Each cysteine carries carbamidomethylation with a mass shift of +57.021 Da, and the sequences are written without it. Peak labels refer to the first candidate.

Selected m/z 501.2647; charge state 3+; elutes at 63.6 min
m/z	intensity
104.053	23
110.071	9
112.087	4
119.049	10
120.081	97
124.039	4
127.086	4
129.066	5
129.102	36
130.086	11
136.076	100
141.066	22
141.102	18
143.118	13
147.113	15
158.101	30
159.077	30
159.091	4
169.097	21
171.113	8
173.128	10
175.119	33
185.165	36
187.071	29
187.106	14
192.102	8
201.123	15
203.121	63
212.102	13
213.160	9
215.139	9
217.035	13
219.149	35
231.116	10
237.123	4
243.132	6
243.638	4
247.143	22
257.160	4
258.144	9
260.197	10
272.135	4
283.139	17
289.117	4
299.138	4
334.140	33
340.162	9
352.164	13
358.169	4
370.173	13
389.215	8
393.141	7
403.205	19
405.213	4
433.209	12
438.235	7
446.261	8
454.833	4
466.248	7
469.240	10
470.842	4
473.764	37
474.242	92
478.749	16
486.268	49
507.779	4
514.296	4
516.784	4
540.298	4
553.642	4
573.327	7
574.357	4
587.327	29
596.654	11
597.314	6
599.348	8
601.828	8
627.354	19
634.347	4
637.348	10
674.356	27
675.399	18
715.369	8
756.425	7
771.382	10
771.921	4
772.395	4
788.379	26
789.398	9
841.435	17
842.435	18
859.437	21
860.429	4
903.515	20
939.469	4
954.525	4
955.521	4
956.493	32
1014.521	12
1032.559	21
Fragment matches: y(1) (175.119), y(3) (403.205), y(4) (474.242), y(5) (587.327), y(6) (674.356), y(8) (859.437), y(9) (956.493), y(9)^2 (478.749), b(2) (187.071), b(3) (334.140), b(4) (433.209), y(2)-NH3 (272.135), y(7)-NH3 (771.382), y(8)-H2O (841.435), y(9)-NH3 (939.469), a(2) (159.077), a(4) (405.213), internal PAN (283.139), internal PANS (370.173), imm(R-NH3) (112.087), imm(F) (120.081), y(8)-H2O isotope (842.435)
Best match: GEFVIPANSLANNR
Match probability: 99%
Formula: C65H104N20O21; Calculated monoisotopic mass: 1500.7685 Da; Mass error: +2.5 ppm; Bond coverage: 10 of 13; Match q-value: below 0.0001; Protein: Dextranase (dexA, Q54443); Residues: 170-183; Organism: Streptococcus mutans; Neutral mass: 1500.772 Da; Residues whose order the peaks leave open: G1-E2, A7-N8
Probable co-eluting peptide: MVAGLEDITKGELK (3+, m/z 501.94): y(1) (147.113), b(2) (231.116), y(2) (260.197), y(4) (446.261), y(5) (574.357), y(6) (675.399), y(8) (903.515), y(9) (1032.559)

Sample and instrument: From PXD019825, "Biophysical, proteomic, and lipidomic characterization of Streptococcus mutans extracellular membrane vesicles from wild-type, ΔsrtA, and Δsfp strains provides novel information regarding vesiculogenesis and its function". The sample material stems from Streptococcus mutans serotype C. Experimental condition: material: cytoplasmic membrane; medium: Terleckyj defined medium; genotype: srtA deletion. Peptides were generated by digestion with trypsin. The spectra were recorded on Q Exactive HF.